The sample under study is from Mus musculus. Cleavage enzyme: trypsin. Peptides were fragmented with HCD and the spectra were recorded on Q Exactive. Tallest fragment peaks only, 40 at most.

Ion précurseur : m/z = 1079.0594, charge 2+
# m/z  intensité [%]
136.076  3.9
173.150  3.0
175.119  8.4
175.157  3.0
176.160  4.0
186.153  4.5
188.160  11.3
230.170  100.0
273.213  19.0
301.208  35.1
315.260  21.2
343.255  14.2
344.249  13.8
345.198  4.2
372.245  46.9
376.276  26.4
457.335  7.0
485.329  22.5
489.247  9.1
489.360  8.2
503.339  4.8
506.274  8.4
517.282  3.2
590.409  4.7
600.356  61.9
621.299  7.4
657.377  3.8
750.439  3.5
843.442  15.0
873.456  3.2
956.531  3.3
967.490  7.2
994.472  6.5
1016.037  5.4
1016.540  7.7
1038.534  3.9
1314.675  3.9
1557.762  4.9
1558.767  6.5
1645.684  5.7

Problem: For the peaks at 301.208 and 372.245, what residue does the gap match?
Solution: The residue mass of alanine (A) is 71.037, which matches the gap of 71.037.

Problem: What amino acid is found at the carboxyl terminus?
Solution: Lysine (K)

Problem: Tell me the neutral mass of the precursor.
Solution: That works out to 2156.104 Da: (m/z − 1.00728) × 2.

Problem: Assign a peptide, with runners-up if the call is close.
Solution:
- (+229.16)-AALN(+0.98)GADIYAGC(+57.02)C(+57.02)TLK(+229.16), 99%

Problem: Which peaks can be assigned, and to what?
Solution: Imm-Y = 136.08, cleaved tag = 230.17, a1 = 273.21, b1 = 301.21, a2 = 344.25, b2 = 372.25, y1 = 376.28, a3 = 457.34, b3 = 485.33, y2 = 489.36, y3 = 590.41, b4 = 600.36, b5 = 657.38, y4 = 750.44, b7 = 843.44, b8 = 956.53, y6 = 967.49, y7 = 1038.53, y9 = 1314.68, y12 = 1557.76, y12 M+1 = 1558.77